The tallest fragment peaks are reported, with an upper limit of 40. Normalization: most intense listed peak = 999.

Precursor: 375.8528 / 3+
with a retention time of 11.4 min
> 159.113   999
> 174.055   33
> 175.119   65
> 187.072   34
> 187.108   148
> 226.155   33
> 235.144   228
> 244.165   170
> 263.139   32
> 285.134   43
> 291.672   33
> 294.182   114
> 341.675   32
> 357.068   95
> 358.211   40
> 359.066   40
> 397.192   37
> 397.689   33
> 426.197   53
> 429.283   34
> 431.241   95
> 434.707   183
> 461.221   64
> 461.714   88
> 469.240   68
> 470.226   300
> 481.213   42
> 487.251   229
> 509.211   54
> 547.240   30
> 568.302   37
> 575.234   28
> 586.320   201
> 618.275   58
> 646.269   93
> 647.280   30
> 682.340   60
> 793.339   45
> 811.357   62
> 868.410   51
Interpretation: SVAGENHHFK
Confidence: very high, 99%
Formula: C49H72N16O15
Share of listed intensity explained: 58%
Bond coverage: 6 of 9
From protein: NADP-dependent oxidoreductase domain-containing protein (aq_323, O66660)
Protein's organism: Aquifex aeolicus
Measured neutral mass: 1124.537 Da
Annotation: 159.113 a2, 187.072 internal-GE, 187.108 b2, 285.134 internal-HF, 294.182 y2, 341.675 y5++, 397.192 y6-H2O++, 426.197 b5-H2O, 431.241 y3, 434.707 y7++, 461.221 y8-H2O++, 461.714 y8-NH3++, 470.226 y8++, 481.213 b9-H2O++, 568.302 y4, 682.340 y5, 868.410 y7

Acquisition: The sample analysed here came from Aquifex aeolicus. Sample conditions: strain: VF5; material: cells; medium: SME mineral medium with H2/CO2 and thiosulfate; time: late exponential phase; extract: soluble fraction. Digestion: trypsin. Acquisition: HCD on Q Exactive.